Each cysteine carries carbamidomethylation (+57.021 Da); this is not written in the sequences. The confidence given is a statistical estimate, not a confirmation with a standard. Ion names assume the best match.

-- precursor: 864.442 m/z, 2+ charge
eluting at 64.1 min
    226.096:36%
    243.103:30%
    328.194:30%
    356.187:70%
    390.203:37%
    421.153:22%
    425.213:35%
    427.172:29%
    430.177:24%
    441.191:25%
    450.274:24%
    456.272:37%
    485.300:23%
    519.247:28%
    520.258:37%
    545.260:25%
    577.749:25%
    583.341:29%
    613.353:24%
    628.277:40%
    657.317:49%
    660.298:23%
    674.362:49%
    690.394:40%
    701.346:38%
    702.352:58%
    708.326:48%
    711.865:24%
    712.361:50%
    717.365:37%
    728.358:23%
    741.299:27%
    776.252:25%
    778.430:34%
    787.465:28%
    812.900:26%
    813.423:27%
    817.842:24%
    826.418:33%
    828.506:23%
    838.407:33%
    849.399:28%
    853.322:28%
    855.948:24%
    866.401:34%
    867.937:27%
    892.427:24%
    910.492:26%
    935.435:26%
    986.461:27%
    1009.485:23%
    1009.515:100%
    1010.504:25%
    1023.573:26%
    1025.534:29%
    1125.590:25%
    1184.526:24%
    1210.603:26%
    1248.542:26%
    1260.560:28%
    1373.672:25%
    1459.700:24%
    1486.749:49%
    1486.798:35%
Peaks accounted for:
1009.515 y9
356.187 b3
702.352 b6-NH3
690.394 y6
328.194 a3
519.247 b4
855.948 parent-NH3^2+
Proposed sequence: NQLYSITMSLTEISK - possible, 60% / LERERLEQEQLER - unlikely, 5%
The fragments do not clearly separate these candidates.

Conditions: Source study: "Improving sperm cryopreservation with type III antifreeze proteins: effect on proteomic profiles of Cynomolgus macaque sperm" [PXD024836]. Sample conditions: organism: Macaca fascicularis; material: sperm. Digestion protease: trypsin. Note that the instrument was timsTOF Pro.